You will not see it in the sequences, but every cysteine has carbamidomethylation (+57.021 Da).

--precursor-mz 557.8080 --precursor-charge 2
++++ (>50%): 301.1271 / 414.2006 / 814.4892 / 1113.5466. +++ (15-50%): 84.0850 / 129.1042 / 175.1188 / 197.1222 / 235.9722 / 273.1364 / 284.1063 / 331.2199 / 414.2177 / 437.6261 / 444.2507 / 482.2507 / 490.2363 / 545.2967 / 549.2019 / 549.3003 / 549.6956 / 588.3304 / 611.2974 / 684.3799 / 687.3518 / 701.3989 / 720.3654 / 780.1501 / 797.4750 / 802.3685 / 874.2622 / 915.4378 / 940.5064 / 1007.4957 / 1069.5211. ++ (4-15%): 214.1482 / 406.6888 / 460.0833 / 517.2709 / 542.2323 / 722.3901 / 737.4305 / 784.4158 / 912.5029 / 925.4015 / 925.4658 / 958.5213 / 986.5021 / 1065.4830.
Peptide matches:
* YHLIAGERR - secure, 98%
Elemental formula: C49H79N17O13 | Theoretical neutral mass: 1113.6043 Da | Intensity explained: 37% | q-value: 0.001 | Measured neutral mass: 1113.601 Da | Stretches of unproven order: Y1-H2, A5-E7
Assignments:
- 301.13: b2
- 814.49: y7
- 414.22: b3
- 684.38: y6-17
- 797.48: y7-17
- 175.12: y1
- 701.40: y6
- 940.51: b8
- 273.14: a2
- 588.33: y5
- 331.22: y2
- 549.30: parent-17(2+)
- 912.50: a8

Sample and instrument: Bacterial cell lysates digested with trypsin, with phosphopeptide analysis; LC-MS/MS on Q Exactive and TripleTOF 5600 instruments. Experimental condition: organism: Helicobacter pylori. The proteins were cleaved with trypsin.